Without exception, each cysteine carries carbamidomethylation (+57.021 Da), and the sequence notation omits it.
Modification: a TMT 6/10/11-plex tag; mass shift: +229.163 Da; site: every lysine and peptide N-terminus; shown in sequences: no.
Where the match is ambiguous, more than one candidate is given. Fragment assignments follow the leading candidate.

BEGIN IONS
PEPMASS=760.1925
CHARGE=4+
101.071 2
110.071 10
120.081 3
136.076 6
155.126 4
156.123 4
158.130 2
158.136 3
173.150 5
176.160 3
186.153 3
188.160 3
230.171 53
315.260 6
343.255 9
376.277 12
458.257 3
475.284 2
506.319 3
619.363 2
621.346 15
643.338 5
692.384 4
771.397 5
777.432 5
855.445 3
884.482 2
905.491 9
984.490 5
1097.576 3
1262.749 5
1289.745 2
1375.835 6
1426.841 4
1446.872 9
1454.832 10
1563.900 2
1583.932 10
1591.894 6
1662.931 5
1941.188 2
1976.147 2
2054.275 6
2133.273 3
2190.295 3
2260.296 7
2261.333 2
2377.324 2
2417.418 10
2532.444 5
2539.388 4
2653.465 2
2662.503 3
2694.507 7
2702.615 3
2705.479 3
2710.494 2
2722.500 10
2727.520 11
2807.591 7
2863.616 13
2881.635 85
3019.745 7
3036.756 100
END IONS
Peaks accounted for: 376.277: y1 +K, 619.363: y3 +NE, 777.432: y5 +GT, 905.491: y7 +GA, 1262.749: y8 +K, 1375.835: y9 +L, 1446.872: y10 +A, 1583.932: y11 +H, 1941.188: y12 +K, 2054.275: y13 +L, 2417.418: y16 +AYE, 2532.444: y17 +D, 343.255: b1 +L, 506.319: b2 +Y, 621.346: b3 +D, 692.384: b4 +A, 855.445: b5 +Y, 984.490: b6 +E, 1097.576: b7 +L, 1454.832: b8 +K, 1591.894: b9 +H, 1662.931: b10 +A, 2133.273: b12 +LK, 2190.295: b13 +G, 2261.333: b14 +A, 2662.503: b18, 315.260: a1, 1426.841: a8, 1563.900: a9, 110.071: H immonium, 136.076: Y immonium, 230.171: tag ion
ID: LYDAYELKHALKGAGTNEK - 0.99
Elemental formula: C127[13C]16H229N29[15N]4O38
Intensity explained: 42%

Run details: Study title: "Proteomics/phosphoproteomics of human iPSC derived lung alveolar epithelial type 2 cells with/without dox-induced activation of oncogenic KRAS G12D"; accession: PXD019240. Biological source: Homo sapiens. Recorded for this sample: strain: iPSC line with NKX2-1 GFP and SFTPC tdTomato reporters; material: iPSC-derived alveolar epithelial type 2 cells; genotype: doxycycline-inducible KRAS G12D in AAVS1; extract: whole proteome; tmt mix: doxycycline vs vehicle. Digestion: trypsin. Acquired on Q Exactive HF-X. The software merged each recognised isotope cluster into one peak at charge 1.